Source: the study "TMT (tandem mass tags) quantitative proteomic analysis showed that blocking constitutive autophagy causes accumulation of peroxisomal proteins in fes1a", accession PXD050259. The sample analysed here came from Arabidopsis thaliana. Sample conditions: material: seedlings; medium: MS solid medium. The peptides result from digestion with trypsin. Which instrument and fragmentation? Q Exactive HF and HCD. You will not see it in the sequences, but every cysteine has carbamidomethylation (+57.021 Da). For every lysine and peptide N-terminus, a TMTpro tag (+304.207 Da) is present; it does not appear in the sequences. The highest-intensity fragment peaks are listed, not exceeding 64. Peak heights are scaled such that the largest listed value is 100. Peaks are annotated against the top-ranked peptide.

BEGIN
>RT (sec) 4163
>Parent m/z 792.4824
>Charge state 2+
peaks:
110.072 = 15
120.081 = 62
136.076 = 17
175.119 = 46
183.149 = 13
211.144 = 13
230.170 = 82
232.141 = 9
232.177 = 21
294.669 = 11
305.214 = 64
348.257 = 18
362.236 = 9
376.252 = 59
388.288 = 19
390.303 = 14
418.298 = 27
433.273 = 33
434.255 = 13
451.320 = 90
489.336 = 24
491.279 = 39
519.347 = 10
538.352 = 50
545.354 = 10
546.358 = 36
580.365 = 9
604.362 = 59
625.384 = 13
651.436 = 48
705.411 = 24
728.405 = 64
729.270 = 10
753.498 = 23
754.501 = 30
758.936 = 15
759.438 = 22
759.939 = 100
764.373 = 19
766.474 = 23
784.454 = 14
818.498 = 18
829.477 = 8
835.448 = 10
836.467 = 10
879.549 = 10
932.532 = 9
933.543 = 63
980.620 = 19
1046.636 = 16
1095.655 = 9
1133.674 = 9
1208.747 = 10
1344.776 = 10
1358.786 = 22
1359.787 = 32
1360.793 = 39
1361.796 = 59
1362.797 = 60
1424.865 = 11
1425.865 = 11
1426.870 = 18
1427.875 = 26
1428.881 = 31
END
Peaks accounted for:
m/z 305.214: intact tag
m/z 348.257: a1
m/z 376.252: b1
m/z 451.320: y1
m/z 489.336: b2
m/z 538.352: y2
m/z 604.362: b3
m/z 651.436: y3
m/z 705.411: b4
m/z 818.498: b5
m/z 879.549: y5
Top candidate: ALDTLDLSK
Conf.: firm
Lower-ranked matches: none close
Mass error: +4.8 ppm
Cleavages seen: 8 of 8
Residues whose order the peaks leave open: none